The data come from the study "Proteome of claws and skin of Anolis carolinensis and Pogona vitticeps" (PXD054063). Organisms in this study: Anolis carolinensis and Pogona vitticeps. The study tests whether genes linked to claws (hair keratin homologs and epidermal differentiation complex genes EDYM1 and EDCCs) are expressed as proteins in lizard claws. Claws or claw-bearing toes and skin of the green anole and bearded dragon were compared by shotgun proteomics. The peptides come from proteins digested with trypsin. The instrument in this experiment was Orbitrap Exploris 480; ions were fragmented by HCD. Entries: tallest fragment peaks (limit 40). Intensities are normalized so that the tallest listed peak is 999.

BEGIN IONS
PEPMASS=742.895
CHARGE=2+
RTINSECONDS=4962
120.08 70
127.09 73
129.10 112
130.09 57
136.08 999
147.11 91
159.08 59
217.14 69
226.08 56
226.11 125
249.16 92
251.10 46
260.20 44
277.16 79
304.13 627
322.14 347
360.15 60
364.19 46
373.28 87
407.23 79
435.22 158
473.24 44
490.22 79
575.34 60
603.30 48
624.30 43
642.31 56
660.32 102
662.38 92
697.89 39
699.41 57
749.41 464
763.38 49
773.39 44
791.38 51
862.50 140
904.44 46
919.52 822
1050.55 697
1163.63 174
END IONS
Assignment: ASYLMGISSSDLIK, probability 90%
Mods: none
Chemical formula: C65H109N15O22S
Calculated monoisotopic mass: 1483.7592 Da
Cleavages seen: 11 of 13
Neutral mass: 1483.775 Da
Stretches of unproven order: A1-S2, S10-D11
Interpreted peaks:
m/z 129.10: y1-H2O
m/z 130.09: y1-NH3
m/z 136.08: immonium Y
m/z 147.11: y1
m/z 159.08: b2
m/z 249.16: internal YL-CO
m/z 251.10: internal SY
m/z 260.20: y2
m/z 277.16: internal YL
m/z 304.13: b3-H2O
m/z 322.14: b3
m/z 364.19: internal SYL
m/z 373.28: y3
m/z 407.23: a4
m/z 435.22: b4
m/z 575.34: y5
m/z 662.38: y6
m/z 749.41: y7
m/z 862.50: y8
m/z 919.52: y9
m/z 1050.55: y10
m/z 1163.63: y11